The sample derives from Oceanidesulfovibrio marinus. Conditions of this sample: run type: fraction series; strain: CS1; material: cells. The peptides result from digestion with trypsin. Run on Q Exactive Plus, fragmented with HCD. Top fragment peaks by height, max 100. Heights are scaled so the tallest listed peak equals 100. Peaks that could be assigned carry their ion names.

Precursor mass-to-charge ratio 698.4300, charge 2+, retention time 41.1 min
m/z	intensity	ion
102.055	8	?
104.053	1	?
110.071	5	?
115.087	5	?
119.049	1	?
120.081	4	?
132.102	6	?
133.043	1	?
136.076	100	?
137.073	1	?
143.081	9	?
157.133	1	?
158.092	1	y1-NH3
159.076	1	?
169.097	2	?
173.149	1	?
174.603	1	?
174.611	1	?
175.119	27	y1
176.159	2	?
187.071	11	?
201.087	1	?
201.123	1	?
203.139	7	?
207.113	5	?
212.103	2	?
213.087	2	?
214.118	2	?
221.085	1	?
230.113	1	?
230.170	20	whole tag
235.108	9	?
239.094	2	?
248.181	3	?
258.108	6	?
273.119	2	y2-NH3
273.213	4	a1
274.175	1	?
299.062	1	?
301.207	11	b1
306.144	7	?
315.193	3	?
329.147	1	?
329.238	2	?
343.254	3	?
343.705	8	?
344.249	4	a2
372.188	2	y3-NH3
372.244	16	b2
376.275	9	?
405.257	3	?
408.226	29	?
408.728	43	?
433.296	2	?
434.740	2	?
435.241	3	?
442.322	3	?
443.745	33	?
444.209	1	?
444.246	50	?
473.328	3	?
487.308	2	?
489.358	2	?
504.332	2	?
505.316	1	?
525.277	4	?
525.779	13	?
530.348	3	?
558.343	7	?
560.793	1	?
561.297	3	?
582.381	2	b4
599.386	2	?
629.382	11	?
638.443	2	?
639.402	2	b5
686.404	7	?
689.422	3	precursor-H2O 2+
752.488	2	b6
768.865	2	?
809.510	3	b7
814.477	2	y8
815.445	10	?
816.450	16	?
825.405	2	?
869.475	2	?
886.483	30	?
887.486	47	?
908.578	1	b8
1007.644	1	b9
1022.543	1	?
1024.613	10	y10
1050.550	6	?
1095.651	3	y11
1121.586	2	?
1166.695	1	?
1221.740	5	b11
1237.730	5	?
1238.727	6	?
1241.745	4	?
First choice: (tmt)-AAPIGIGVVVDR (90%)
Modified residues: a TMT 6/10/11-plex tag on the N-terminus
Mass error: +0.4 ppm
Bonds covered: 9 of 11